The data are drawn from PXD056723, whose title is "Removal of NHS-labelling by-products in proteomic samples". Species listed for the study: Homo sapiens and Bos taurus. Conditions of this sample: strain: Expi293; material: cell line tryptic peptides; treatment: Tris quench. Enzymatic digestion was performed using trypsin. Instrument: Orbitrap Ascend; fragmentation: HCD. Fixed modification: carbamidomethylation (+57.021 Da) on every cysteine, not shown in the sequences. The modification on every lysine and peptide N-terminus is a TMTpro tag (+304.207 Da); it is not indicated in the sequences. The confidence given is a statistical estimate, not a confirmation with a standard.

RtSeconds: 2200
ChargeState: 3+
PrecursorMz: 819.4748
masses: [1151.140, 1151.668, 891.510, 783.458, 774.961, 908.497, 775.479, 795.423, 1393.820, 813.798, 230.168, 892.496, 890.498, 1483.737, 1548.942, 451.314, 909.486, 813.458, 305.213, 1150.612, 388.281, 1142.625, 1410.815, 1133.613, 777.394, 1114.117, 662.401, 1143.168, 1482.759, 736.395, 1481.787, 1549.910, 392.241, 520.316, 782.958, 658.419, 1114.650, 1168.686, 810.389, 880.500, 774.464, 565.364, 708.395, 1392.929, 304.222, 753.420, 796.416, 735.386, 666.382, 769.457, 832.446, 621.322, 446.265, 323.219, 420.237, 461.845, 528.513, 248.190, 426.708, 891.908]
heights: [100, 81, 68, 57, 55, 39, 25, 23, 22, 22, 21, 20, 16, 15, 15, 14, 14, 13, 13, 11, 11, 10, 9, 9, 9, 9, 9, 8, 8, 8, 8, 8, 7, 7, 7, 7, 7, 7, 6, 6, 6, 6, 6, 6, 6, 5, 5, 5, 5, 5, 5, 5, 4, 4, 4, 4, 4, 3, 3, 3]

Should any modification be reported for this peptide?
No, none to report.

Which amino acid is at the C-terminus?
Lysine, K.

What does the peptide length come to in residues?
The peptide has 14 residues.

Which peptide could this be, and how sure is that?
SQTSSIPQKPQTNK [0.99]

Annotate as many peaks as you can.
305.21	cleaved tag
392.24	b_1
446.27	y_5^2
451.31	y_1
565.36	y_2
658.42	PQK internal
708.40	b_4
774.46	b_9-H2O^2
774.96	y_8^2
777.39	b_5-H2O
783.46	b_9^2
795.42	b_5
813.80	precursor-NH3^3
880.50	a_6
890.50	b_6-H2O
891.51	y_5
908.50	b_6
1133.61	b_8
1548.94	y_8

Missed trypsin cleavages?
Missed cleavages: none.

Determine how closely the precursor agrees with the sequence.
The deviation from the calculated m/z of 819.4812 is -7.7 ppm.

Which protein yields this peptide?
Ubiquitin-associated protein 2-like (UBAP2L, Q14157, Homo sapiens), residues 1063 to 1076; it is shared, with other genes numbering 1.